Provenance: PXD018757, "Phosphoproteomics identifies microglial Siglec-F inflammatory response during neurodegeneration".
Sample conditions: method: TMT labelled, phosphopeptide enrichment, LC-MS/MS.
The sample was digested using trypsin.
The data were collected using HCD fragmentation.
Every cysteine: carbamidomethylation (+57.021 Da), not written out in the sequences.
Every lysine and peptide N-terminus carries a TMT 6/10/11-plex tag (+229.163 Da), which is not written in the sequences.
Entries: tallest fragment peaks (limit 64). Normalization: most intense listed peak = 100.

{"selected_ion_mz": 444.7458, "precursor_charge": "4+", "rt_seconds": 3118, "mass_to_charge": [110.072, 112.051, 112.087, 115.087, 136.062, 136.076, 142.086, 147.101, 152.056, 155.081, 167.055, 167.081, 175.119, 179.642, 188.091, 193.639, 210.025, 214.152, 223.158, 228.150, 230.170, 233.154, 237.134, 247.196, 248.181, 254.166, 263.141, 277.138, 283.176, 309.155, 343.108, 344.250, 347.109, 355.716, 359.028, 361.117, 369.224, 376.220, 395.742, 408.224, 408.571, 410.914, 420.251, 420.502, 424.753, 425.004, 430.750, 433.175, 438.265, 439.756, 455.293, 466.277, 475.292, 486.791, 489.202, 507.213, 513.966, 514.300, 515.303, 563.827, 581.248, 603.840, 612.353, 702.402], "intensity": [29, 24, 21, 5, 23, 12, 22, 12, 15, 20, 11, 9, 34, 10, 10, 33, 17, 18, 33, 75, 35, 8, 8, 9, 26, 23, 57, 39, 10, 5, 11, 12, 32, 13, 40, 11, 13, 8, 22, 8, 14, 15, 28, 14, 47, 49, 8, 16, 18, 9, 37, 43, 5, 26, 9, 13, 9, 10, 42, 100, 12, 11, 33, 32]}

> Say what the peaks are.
{"y1 +R": 175.119, "y3 +PP": 369.224, "y4 +P": 466.277, "y8 2+": 438.265, "y9 2+ +P": 486.791, "y10 2+ +G": 515.303, "y11 2+ +P": 563.827, "y11 3+": 376.220, "y12 2+ +P": 612.353, "y12 3+": 408.571, "b1 2+ +R": 193.639, "b2 2+ +S[Phospho]": 277.138, "y6-NH3": 702.402, "y12-NH3 2+": 603.840, "b2-H3PO4": 455.293, "b2-H3PO4 2+": 228.150, "b7-H3PO4 2+": 430.750, "prec-H3PO4 4+": 420.251, "internal PG": 155.081, "internal PGPG": 309.155, "internal PGPGV": 408.224, "R-NH3 immonium": 112.087, "whole tag": 230.170, "prec-H3PO4 4+ isotope": 420.502}

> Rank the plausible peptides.
* RS[Phospho]PPGPGVPRPPPR, secure, 99%

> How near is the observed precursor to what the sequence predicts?
m/z (calc) = 444.7462; error = -1.0 ppm.

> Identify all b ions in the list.
b1 and b2.